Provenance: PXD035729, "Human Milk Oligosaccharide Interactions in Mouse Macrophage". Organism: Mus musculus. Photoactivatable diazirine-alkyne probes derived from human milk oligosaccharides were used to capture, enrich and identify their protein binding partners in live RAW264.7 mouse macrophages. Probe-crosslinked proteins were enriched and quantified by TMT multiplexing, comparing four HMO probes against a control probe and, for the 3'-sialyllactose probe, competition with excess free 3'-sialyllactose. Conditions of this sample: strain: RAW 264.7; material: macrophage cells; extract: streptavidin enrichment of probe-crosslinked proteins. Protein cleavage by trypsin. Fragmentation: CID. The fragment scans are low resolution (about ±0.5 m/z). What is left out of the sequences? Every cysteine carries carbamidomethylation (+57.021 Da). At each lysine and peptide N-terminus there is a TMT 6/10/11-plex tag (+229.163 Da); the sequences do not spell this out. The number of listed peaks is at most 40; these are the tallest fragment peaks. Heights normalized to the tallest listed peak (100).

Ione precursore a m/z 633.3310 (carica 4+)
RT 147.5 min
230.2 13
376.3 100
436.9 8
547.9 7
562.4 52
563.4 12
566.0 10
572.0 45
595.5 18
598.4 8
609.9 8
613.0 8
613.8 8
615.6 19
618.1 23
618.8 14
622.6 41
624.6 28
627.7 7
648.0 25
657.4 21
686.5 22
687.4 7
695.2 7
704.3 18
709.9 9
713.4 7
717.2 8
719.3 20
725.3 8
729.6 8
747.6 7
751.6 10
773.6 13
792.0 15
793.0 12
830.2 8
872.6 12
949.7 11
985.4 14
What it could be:
#1 INTQWLLTSGTTEANAWK and a calcium ion in place of two protons (+37.947 Da), position not fixed by the fragments, probability 40%
#2 another sequence or form, probability 60%
Assignments:
mz,ion
376.3,y1
436.9,b5++
562.4,y2
563.4,y2 isotope
613.8,y9-H2O++
622.6,y9++
657.4,y10-H2O++
686.5,b4
687.4,b4 isotope
717.2,y11++
747.6,y4
773.6,y12++ or b12++
830.2,y13++
872.6,b5
949.7,b15++
985.4,y6 or b16++